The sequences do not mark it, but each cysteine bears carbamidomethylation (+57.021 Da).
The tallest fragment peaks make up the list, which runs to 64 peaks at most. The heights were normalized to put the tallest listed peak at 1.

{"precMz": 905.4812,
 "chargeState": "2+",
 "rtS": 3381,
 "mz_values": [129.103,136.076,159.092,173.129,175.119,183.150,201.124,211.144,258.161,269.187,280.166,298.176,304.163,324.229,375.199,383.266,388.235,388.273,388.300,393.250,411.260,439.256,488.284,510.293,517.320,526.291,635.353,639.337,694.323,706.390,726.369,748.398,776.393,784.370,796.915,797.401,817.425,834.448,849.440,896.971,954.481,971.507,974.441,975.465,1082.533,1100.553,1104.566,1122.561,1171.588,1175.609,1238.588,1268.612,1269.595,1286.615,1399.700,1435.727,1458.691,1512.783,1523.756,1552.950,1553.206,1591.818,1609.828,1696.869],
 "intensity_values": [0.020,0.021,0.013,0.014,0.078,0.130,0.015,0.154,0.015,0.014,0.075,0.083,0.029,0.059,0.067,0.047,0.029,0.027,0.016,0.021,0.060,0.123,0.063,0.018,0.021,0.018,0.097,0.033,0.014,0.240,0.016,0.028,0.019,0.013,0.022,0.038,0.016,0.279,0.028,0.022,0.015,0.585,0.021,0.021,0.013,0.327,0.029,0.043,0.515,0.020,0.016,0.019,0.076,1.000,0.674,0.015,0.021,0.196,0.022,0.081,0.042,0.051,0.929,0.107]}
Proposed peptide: LSPLLDAEHQAFLAER [very strong, 99%]
Intensity explained: 91%
Cleavages seen: 15 of 15
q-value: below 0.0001
Source protein: Aminopeptidase P family protein (FUT82_13130, A0A0B7GR24)
Location: 567-582
Fragment annotation: 173.129 -> a(2) | 175.119 -> y(1) | 183.150 -> int PL-CO | 201.124 -> b(2) | 211.144 -> int PL | 280.166 -> b(3)-H2O | 298.176 -> b(3) | 304.163 -> y(2) | 324.229 -> int PLL | 375.199 -> y(3) | 383.266 -> a(4) | 393.250 -> b(4)-H2O | 411.260 -> b(4) | 439.256 -> int PLLD | 488.284 -> y(4) | 510.293 -> int PLLDA | 635.353 -> y(5) | 639.337 -> int PLLDAE | 706.390 -> y(6) | 796.915 -> y(14)-NH3^2 | 817.425 -> y(7)-NH3 | 834.448 -> y(7) | 896.971 -> p-NH3^2 | 954.481 -> y(8)-NH3 | 971.507 -> y(8) | 1082.533 -> y(9)-H2O | 1100.553 -> y(9) | 1104.566 -> b(10) | 1171.588 -> y(10) | 1175.609 -> b(11) | 1268.612 -> y(11)-H2O | 1269.595 -> y(11)-NH3 | 1286.615 -> y(11) | 1399.700 -> y(12) | 1512.783 -> y(13) | 1591.818 -> y(14)-H2O | 1609.828 -> y(14) | 1696.869 -> y(15)

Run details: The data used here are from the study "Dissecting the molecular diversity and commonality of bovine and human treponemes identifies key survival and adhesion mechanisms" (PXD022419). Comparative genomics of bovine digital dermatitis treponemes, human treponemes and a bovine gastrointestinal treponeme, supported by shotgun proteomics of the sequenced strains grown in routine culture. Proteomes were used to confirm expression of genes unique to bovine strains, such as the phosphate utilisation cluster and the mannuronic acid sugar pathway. The digestion used trypsin. MS/MS acquired on Q Exactive.